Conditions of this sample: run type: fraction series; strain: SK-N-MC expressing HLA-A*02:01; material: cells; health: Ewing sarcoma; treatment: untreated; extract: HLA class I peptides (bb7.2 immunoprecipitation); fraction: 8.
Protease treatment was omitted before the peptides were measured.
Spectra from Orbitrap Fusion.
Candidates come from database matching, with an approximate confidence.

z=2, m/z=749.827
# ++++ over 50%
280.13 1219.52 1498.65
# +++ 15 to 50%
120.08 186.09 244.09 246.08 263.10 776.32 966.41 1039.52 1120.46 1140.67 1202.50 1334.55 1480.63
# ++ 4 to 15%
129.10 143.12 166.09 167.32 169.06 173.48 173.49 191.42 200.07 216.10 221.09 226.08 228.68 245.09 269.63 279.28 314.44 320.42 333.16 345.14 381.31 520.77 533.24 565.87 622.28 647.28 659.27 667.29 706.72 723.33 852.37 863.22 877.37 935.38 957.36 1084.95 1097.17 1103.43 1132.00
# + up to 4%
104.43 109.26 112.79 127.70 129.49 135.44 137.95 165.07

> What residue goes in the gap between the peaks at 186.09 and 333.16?
The spacing of 147.07 matches phenylalanine (F), whose residue mass is 147.07.

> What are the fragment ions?
166.09,y1 +F
280.13,y2 +N
622.28,y5 +NEV
723.33,y6 +T
852.37,y7 +E
966.41,y8 +N
186.09,b2 +GQ
333.16,b3 +F
533.24,b5 +AE
647.28,b6 +N
776.32,b7 +E
877.37,b8 +T
1120.46,b10 +NE
1219.52,b11 +V
263.10,y2-NH3
169.06,b2-NH3
1103.43,b10-NH3
1202.50,b11-NH3
1498.65,p
216.10,TN internal
226.08,EN-H2O internal
244.09,EN internal
345.14,NET internal
120.08,F immonium

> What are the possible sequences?
1. GQFAENETNEVNF (99%)

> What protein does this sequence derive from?
Elongin-C (ELOC, Q15369), residues 50 to 62.

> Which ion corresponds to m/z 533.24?
Ion: b5. m/z: 533.24. Corresponds to the first 5 residues (GQFAE), charge 1+.